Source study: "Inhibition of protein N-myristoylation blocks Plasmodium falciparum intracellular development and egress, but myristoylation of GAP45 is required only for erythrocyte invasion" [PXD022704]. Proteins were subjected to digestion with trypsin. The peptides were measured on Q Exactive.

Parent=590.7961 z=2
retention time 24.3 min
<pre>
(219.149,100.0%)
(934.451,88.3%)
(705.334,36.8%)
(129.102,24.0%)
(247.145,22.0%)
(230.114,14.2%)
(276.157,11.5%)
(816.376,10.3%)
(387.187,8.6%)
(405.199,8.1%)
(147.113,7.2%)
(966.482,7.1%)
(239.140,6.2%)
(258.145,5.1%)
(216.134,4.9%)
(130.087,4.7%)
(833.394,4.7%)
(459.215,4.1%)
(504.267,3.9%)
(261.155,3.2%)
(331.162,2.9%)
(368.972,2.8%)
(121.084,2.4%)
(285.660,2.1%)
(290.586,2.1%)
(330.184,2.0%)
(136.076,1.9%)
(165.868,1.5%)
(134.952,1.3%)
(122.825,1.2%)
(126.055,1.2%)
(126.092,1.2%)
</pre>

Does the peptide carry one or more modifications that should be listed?
No, none.

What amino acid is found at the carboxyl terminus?
Lysine, i.e. K.

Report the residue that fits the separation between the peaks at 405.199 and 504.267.
The two peaks differ by 99.068; this matches valine (V), residue mass 99.068.

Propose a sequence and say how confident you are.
{"FVTQNSVEEK": "99%"}

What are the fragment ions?
y_1-H2O at 129.102; y_1-NH3 at 130.087; y_1 at 147.113; a_2 at 219.149; internal TQ at 230.114; b_2 at 247.145; y_2-H2O at 258.145; y_2 at 276.157; b_3-H2O at 330.184; y_3-H2O at 387.187; y_3 at 405.199; y_8-NH3++ at 459.215; y_4 at 504.267; y_7-NH3 at 816.376; y_7 at 833.394; y_8 at 934.451

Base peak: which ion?
Ion a_2 is the peak at m/z 219.149: the first 2 residues (FV), charge 1+, minus CO.